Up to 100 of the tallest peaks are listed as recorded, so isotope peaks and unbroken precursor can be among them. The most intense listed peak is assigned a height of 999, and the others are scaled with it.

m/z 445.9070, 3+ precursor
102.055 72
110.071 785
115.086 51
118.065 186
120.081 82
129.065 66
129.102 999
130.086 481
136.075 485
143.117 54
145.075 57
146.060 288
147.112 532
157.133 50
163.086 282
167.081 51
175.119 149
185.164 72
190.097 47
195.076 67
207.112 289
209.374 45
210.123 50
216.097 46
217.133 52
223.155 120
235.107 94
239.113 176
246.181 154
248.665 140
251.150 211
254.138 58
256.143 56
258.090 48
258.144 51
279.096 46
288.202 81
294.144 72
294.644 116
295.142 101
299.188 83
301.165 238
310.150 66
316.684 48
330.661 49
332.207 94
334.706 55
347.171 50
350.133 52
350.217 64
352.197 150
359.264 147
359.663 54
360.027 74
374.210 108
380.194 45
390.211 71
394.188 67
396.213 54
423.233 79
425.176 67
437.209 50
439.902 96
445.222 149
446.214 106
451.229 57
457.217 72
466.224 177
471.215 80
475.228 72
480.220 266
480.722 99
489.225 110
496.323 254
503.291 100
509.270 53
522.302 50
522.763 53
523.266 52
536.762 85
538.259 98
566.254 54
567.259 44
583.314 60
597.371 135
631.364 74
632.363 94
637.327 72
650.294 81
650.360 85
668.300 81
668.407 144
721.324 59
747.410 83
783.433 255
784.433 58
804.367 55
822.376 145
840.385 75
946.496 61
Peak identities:
147.112 y1 +K
246.181 y2 +V
359.264 y3 +L
496.323 y4 +H
248.665 y4 2+
597.371 y5 +T
299.188 y5 2+
668.407 y6 +A
334.706 y6 2+
783.433 y7 +D
946.496 y8 +Y
509.270 y9 2+ +A
390.211 b3 +W(kyn)KA
668.300 b5 +YD
840.385 b7 +AT
489.225 b8 2+ +H
129.102 y1-H2O
130.086 y1-NH3
301.165 b2-H2O
650.294 b5-H2O
721.324 b6-H2O
822.376 b7-H2O
480.220 b8-H2O 2+
536.762 b9-H2O 2+
163.086 a1
439.902 p-H2O 3+
207.112 internal AY-CO
223.155 internal HL-CO
235.107 internal AY
239.113 internal TH
251.150 internal HL
279.096 internal YD
310.150 internal ATH
350.133 internal AYD
350.217 internal HLV
352.197 internal THL
423.233 internal ATHL
425.176 internal DATH
110.071 Imm-H
136.075 Imm-Y
480.722 b8-H2O 2+ 13C
784.433 y7 13C
Candidates, best first:
- W(kyn)KAYDATHLVK: fairly confident, 90%
Molecular formula: C62H94N16O17; Calculated monoisotopic mass: 1334.6983 Da; Precursor mass error: +0.7 ppm; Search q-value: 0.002; From protein: S-formylglutathione hydrolase (ESD, P10768); Protein positions: 199-209; Protein's organism: Homo sapiens

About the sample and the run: Organism(s): Homo sapiens. The sample: material: right atrium biopsy; clinical group: mitral valve regurgitation; fraction: 12. enzyme=trypsin. Note that the data were acquired on Q Exactive with HCD fragmentation.